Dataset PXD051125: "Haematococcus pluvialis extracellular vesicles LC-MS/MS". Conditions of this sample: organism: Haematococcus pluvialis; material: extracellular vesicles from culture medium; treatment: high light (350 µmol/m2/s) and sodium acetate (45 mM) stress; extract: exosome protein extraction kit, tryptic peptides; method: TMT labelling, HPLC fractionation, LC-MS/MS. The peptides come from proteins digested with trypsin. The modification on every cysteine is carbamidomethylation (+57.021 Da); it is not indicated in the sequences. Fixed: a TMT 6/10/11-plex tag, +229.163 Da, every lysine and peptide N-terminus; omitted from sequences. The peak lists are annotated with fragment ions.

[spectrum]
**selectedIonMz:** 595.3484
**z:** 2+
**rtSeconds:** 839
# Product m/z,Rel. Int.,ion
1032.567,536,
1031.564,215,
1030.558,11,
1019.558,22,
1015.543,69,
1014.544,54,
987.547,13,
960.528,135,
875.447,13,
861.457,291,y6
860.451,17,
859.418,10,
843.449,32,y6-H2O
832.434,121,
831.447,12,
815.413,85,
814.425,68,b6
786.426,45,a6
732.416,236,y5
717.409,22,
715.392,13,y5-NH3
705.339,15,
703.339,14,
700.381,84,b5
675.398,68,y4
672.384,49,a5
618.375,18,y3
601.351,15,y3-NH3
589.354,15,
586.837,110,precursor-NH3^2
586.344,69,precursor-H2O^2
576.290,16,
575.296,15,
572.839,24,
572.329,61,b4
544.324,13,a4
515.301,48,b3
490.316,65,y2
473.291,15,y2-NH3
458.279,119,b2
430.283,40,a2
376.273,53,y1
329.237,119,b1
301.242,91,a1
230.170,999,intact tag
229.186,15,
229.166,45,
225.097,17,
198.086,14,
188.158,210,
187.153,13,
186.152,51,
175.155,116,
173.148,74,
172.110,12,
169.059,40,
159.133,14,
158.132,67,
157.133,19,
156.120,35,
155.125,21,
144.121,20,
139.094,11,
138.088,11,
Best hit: VEGGQNK
Probability correct: 99%
Modifications: only the fixed ones
Precursor error: -3.8 ppm
Matched intensity: 55%
Bond coverage: 6 of 6
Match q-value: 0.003
Stretches of unproven order: none